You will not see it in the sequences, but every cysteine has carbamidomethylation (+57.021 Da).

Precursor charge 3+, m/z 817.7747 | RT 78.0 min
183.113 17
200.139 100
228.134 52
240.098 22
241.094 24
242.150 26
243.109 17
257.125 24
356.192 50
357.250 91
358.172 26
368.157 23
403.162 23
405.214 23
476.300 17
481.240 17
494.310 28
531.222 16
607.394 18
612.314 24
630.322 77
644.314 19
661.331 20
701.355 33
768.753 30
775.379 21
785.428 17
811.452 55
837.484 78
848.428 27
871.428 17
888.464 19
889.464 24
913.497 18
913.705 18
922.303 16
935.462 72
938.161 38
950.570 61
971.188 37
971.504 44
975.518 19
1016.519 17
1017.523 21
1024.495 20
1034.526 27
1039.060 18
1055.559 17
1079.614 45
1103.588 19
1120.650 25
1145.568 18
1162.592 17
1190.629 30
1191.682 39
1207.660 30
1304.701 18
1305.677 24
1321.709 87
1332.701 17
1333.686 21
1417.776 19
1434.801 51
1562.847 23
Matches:
1. NLQQQYLQINQEITELHPLK with an M+1 precursor | fairly high
Share of listed intensity explained: 55% | Species: Homo sapiens | Observed mass: 2450.302 Da (M+1 peak)
Assignments: [(357.25, "y3"), (494.31, "y4"), (607.39, "y5"), (837.48, "y7"), (950.57, "y8"), (1079.61, "y9"), (1207.66, "y10"), (1321.71, "y11"), (1434.80, "y12"), (1562.85, "y13"), (228.13, "b2"), (356.19, "b3"), (612.31, "b5"), (775.38, "b6"), (888.46, "b7"), (1016.52, "b8"), (476.30, "y4-H2O"), (1190.63, "y10-NH3"), (1304.70, "y11-NH3"), (1417.78, "y12-NH3"), (975.52, "y16-NH3(2+)"), (1039.06, "y17-H2O(2+)"), (1103.59, "y18-NH3(2+)"), (871.43, "b7-NH3"), (200.14, "a2"), (242.15, "int. LQ"), (243.11, "int. NQ"), (257.13, "int. QQ"), (405.21, "int. QYL"), (481.24, "int. TELH"), (889.46, "b7 13C"), (1017.52, "b8 13C")]

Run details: The specimen is from Homo sapiens. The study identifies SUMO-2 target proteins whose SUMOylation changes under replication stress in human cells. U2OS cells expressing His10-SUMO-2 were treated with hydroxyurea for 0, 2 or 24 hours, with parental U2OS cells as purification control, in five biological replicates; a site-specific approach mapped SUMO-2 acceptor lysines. Sample conditions: strain: U2OS; treatment: untreated; time: 0 h; extract: His10-SUMO-2 conjugate purification (denaturing). Protein digestion was performed with trypsin. Precursor fragmentation: HCD.